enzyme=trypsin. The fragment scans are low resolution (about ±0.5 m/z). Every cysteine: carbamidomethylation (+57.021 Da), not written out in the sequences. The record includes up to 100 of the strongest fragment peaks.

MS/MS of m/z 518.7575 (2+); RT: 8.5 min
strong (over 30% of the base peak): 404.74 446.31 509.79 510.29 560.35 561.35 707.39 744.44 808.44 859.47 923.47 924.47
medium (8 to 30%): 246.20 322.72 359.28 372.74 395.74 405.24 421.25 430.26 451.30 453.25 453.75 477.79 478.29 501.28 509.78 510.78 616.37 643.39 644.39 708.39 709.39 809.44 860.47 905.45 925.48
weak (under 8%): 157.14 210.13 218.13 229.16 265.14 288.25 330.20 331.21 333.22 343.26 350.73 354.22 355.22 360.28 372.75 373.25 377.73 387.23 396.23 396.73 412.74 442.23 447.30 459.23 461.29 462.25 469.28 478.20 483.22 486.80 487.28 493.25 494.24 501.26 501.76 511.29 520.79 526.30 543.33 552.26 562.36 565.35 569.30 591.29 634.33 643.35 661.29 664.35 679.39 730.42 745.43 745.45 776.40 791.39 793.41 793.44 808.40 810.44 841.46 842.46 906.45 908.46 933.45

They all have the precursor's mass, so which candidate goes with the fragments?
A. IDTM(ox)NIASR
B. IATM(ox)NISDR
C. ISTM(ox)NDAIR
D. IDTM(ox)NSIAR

Choice D, IDTM(ox)NSIAR. Matches among the b and y ions: 12 for A, 2 for B, 4 for C and 14 for D.

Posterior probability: 99%
What each peak is: 157.14 [y1-H2O], 246.20 [y2], 330.20 [b3], 359.28 [y3], 395.74 [y7-H2O 2+], 404.74 [y7 2+], 446.31 [y4], 447.30 [y4 13C], 453.25 [y8-H2O 2+], 459.23 [b4-H2O], 509.79 [precursor-H2O 2+], 543.33 [y5-NH3], 560.35 [y5], 561.35 [y5 13C], 591.29 [b5], 661.29 [b6-NH3], 707.39 [y6], 808.44 [y7], 809.44 [y7 13C], 905.45 [y8-H2O], 923.47 [y8], 924.47 [y8 13C]